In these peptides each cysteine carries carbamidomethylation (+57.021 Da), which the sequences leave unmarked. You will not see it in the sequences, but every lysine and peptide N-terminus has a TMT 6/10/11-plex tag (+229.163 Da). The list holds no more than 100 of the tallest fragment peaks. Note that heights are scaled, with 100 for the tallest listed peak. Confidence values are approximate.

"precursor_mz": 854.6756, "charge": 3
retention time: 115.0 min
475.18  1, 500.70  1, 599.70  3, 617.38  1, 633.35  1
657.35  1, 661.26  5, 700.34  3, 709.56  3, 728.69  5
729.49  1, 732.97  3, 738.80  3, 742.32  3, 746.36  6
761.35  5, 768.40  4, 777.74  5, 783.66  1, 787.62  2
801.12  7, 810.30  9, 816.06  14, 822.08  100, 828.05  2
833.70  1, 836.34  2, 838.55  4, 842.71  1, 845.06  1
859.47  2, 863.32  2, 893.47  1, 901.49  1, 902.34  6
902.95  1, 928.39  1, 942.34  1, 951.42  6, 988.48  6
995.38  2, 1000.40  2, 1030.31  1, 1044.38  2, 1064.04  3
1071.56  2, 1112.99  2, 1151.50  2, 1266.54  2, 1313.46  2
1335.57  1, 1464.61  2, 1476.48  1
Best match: CVGAELEYDS(ph)EHSDWHGFD, 0.98
Modifications: phosphorylation on S10 | Elemental formula: C105[13C]4H150N26[15N]O41PS | Monoisotopic mass: 2561.0045 Da | Precursor mass error: +0.2 ppm | Bonds covered: 8 of 18 | Protein match: Adipose-secreted signaling protein (ADISSP, Q9GZN8) | Position in protein: 156-174 | Organism: Homo sapiens | Order not shown by the fragments: C1-E5, S10-D14, H16-F18
Fragment annotation: 661.26 -> y5 | 787.62 -> y12++ | 746.36 -> b5 | 859.47 -> b6 | 988.48 -> b7 | 1151.50 -> b8 | 1266.54 -> b9 | 951.42 -> b14++ | 1044.38 -> b15++ | 810.30 -> b18+++ | 599.70 -> y10-H3PO4++ | 1313.46 -> y11-H3PO4 | 738.80 -> y12-H3PO4++ | 1335.57 -> b10-H3PO4 | 1464.61 -> b11-H3PO4 | 732.97 -> b11-H3PO4++ | 902.34 -> b14-H3PO4++ | 1064.04 -> b16-H3PO4++ | 728.69 -> b17-H3PO4+++ | 777.74 -> b18-H3PO4+++ | 822.08 -> prec-H3PO4+++

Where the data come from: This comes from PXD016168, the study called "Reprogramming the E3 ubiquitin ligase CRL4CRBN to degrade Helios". The sample analysed here came from Homo sapiens. The sample was digested using trypsin. The instrument was Orbitrap Fusion Lumos, and the fragmentation method was CID. Fragment tolerance: 0.5 m/z.